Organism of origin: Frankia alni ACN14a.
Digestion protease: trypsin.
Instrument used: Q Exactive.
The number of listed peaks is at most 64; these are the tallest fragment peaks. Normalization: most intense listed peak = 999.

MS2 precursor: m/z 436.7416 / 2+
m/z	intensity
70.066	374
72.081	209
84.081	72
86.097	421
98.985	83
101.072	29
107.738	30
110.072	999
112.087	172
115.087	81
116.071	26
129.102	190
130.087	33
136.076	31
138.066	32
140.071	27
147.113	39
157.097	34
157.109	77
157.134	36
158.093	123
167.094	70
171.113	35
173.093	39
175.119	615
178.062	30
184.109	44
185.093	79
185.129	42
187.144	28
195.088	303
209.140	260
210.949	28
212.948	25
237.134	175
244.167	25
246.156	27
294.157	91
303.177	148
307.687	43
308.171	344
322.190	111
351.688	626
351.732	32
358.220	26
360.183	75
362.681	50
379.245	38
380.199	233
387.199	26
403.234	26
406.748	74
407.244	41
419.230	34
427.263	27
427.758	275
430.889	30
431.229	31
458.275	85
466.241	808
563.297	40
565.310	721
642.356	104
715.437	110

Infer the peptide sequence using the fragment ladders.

Since the precursor at m/z 436.7416 has charge 2+, its neutral mass is 871.469 Da.

Beginning at water plus a proton (19.018), read the y ions from the C-terminus:
y1 175.119: +156.101 = R
y2 246.156: +71.037 = A
y3 303.177: +57.021 = G
y4 466.241: +163.064 = Y
y5 565.310: +99.069 = V
From the final y ion to the whole peptide (MH+): 307.17 = a gap, left open

b series, N-terminal end first, starting from the mass of a proton (1.007):
b2 171.113: +170.106 = a gap that could be A + V, or G + L/I
b3 308.171: +137.058 = H
b4 407.244: +99.073 = V

These steps get as far as [170.106 Da]HVYGAR, leaving the gaps open.

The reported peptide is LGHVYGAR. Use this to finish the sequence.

Gap 170.106 -> LG (170.106)
Peptide mass: 871.466 Da (calculated).

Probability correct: 0.99
Ion assignments:
Imm-H	110.07
y(4)	466.24
y(5)	565.31
y(6)(2+)	351.69
y(1)	175.12
Imm-L/I	86.10
b(3)	308.17
internal GH	195.09
internal HV-CO	209.14
y(7)(2+)	380.20
Imm-V	72.08
internal HV	237.13
Imm-R-NH3	112.09
y(3)	303.18
y(1)-NH3	158.09
internal GHV	294.16
y(1)-H2O	157.11
internal GH-CO	167.09
b(4)	407.24
a(4)	379.25
b(2)	171.11
Imm-Y	136.08
y(2)	246.16